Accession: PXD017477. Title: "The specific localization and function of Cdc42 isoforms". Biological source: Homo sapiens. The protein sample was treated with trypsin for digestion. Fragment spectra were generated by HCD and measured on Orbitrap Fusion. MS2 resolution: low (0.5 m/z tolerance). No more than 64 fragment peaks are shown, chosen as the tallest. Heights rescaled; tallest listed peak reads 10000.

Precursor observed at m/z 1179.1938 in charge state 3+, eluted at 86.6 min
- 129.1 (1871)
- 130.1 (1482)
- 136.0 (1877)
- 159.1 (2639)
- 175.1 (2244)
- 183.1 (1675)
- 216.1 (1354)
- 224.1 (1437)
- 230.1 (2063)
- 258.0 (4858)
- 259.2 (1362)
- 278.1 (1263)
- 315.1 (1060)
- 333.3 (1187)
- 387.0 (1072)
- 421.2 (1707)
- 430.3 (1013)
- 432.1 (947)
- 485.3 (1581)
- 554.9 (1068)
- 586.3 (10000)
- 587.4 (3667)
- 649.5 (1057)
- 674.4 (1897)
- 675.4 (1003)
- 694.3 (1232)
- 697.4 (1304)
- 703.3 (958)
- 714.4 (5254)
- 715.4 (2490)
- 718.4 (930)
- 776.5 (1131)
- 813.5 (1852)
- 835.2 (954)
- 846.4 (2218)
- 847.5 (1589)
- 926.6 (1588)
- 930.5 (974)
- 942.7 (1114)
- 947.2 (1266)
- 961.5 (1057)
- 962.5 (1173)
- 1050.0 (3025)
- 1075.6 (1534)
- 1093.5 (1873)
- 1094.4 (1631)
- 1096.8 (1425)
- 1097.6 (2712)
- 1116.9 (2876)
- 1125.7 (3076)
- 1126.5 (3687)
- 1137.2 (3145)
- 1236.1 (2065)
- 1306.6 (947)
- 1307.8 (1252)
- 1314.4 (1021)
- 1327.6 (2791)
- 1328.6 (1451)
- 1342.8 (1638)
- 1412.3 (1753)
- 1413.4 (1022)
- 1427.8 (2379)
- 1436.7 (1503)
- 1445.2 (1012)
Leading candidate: WAYNNSDGGTAWISQESFDVDETDSGAGLKWK with an M+1 precursor [likely] / WAYN[Deamidated]NSDGGTAWISQESFDVDETDSGAGLKWK [long shot] / WAYNN[Deamidated]SDGGTAWISQESFDVDETDSGAGLKWK [long shot]
Observed mass: 3534.560 Da (M+1 peak)
Fragment assignments (top candidate): y1-H2O at 129.1, imm(Y) at 136.0, imm(W) at 159.1, a2 at 230.1, b2 at 258.0, y2-H2O at 315.1, y2 at 333.3, b3 at 421.2, y13 2+ at 703.3, y8 at 846.4, y17 2+ at 942.7, y9 at 961.5, y19 2+ at 1050.0, y20-H2O 2+ at 1097.6, b11 at 1137.2, y12 at 1306.6, y24 2+ at 1314.4, y25 2+ at 1342.8, b13 at 1436.7